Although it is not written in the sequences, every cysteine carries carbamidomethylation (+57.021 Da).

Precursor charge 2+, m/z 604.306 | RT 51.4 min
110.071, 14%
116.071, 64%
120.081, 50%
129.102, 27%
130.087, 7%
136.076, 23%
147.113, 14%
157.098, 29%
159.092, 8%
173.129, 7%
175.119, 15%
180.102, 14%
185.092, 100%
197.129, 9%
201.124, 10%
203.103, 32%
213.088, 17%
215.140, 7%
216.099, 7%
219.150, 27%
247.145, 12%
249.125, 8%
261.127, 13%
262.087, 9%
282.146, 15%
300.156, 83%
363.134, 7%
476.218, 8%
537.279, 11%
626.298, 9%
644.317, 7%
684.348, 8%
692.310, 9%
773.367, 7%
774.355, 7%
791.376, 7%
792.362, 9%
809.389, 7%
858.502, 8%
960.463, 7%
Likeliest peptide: IM(+15.99)NTFSVVPSP, 99%
Theoretical neutral mass: 1206.5955 Da
Share of listed intensity explained: 60%
Bond coverage: 6 of 10
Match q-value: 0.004
Peptide ends: one end was not made by the enzyme
Peak labels: y1 +P (116.071), y2 +S (203.103), y3 +P (300.156), b2 +IM(+15.99) (261.127), b4 +NT (476.218), b7 +FSV (809.389), y2-H2O (185.092), y3-H2O (282.146), b2-CH4SO (197.129), b6-H2O (692.310), b7-H2O (791.376), b7-NH3 (792.362), internal NT (216.099), internal TF (249.125), internal M(+15.99)N (262.087), internal M(+15.99)NT (363.134), imm(F) (120.081)

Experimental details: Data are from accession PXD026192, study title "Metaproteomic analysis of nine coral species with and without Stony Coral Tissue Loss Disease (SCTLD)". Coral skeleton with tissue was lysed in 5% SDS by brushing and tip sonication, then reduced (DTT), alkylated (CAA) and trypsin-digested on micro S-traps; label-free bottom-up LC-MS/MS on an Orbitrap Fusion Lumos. Experimental condition: organism: Meandrina meandrites; material: coral nubbin (tissue with skeleton). Cleavage enzyme: trypsin. The peptides were measured on Orbitrap Fusion Lumos.